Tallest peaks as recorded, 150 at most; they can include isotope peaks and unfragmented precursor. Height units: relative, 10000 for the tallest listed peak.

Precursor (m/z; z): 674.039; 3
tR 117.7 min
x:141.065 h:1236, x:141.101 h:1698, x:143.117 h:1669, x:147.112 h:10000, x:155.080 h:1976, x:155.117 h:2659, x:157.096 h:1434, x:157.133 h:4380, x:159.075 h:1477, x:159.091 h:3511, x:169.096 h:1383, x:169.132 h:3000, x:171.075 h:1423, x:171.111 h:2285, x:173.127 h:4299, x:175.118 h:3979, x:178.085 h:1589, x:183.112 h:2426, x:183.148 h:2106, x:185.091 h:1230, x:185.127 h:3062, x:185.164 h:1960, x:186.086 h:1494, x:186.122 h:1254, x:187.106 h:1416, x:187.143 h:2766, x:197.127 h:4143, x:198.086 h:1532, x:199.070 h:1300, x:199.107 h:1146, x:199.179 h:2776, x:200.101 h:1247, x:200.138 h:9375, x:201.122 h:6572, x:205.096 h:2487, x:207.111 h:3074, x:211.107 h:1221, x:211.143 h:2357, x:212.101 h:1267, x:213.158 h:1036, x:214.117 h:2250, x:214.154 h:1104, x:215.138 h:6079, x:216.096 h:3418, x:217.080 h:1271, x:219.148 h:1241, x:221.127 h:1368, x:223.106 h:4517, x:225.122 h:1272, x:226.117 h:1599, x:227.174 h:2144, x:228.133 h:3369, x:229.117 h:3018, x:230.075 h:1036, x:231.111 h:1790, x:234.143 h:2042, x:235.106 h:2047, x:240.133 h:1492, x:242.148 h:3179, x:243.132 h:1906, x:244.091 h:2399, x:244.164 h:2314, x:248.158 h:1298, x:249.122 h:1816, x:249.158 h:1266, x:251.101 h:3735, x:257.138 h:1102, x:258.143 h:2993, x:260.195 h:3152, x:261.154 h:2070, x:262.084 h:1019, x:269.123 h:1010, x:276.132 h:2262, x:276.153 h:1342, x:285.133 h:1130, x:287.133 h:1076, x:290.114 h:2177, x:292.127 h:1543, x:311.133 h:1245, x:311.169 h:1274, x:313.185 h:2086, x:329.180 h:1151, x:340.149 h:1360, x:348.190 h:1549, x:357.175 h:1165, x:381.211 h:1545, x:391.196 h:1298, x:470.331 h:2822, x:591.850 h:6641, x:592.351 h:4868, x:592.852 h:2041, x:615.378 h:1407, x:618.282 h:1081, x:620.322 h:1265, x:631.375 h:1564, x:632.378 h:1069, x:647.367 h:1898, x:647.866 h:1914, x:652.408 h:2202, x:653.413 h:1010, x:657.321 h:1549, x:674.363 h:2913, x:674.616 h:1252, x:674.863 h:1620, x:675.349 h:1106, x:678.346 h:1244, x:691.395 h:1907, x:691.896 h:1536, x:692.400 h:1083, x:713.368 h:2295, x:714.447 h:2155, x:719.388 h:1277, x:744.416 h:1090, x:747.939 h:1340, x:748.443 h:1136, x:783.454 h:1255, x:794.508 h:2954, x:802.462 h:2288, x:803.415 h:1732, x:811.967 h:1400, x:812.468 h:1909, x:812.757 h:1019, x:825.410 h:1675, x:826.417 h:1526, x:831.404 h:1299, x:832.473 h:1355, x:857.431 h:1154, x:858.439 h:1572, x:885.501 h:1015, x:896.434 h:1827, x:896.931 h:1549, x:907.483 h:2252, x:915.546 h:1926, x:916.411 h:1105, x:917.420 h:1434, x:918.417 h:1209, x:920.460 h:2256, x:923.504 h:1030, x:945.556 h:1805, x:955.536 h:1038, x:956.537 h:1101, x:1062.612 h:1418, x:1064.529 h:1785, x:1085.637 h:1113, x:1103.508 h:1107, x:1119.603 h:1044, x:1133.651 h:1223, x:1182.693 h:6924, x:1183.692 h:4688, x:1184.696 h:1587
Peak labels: y1 +K = 147.112, y2 +L = 260.195, y3^2 +L = 187.143, y4 +P = 470.331, y7 +PVQ = 794.508, y10 +GPH = 1085.637, y11 +P = 1182.693, y11^2 = 591.850, y13^2 +AQ = 691.395, y14^2 +L = 747.939, y15^2 +A = 783.454, y16^2 +G = 811.967, y17^2 +F = 885.501, b2 +YS = 251.101, y12-NH3^2 = 647.367, a2 = 223.106, int. GAL = 242.148, int. FGA = 276.132, int. SFG = 292.127, int. LAQ = 313.185, y11^2 13C = 592.351, y11^2 13C2 = 592.852, y12-NH3^2 13C = 647.866, y13^2 13C = 691.896, y13^2 13C2 = 692.400, y14^2 13C = 748.443, y16^2 13C = 812.468, y11 13C = 1183.692, y11 13C2 = 1184.696
Likeliest peptide: YSFGALAQPGPHPVQPLLK
Match confidence: near certain
Modified residues: none; Cleavages seen: 12 of 18; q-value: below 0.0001; Source protein: Transcription initiation factor TFIID subunit (taf1, A0A671VP23); Position in protein: 648-666

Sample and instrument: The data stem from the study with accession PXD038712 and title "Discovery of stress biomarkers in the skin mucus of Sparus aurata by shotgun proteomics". The sample derives from Sparus aurata. The sample: material: skin mucus; treatment: hypoxia. The protein sample was treated with trypsin for digestion. Spectrometer: Q Exactive.